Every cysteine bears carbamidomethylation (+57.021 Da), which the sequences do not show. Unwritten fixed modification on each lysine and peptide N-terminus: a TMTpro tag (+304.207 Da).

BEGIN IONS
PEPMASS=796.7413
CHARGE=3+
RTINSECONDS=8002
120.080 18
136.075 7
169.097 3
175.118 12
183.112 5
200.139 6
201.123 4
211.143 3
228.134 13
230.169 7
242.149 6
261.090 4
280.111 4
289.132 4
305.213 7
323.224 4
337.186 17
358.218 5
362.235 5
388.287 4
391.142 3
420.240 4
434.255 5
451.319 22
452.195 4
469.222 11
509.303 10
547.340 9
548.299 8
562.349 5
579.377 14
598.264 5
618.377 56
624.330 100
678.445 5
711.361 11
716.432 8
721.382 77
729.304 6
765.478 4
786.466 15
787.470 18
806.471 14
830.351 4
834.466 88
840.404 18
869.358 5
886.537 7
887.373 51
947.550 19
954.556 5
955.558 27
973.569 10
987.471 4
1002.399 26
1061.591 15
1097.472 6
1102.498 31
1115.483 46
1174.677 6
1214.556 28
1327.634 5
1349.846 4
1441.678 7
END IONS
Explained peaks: 175.118 y1, 469.222 y3, 598.264 y4, 729.304 y5, 830.351 y6, 887.373 y7, 1002.399 y8, 1115.483 y9, 1214.556 y10, 1327.634 y11, 1441.678 y12, 362.235 b1, 509.303 b2, 624.330 b3, 721.382 b4, 834.466 b5, 947.550 b6, 1061.591 b7, 1174.677 b8, 289.132 y2-NH3, 452.195 y3-NH3, 869.358 y7-H2O, 1097.472 y9-H2O, 806.471 a5, 200.139 internal LN-CO, 211.143 internal PL, 228.134 internal LN, 261.090 internal ME, 120.080 imm F, 136.075 imm Y, 305.213 whole tag
Leading candidate: GFDPLLNLVLDGTMEYMR
Assignment confidence: 0.90
PTMs: only the fixed ones
Error: -7.1 ppm
Matched intensity: 63%
Bond coverage: 16 of 17
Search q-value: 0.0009
Source protein: U6 snRNA-associated Sm-like protein LSm7 (Lsm7, Q9CQQ8)
Measured neutral mass: 2387.202 Da

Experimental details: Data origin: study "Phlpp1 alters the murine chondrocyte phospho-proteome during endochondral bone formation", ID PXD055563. The origin of the sample is Mus musculus. Proteins were subjected to digestion with trypsin. The spectra were recorded on Orbitrap Fusion Lumos.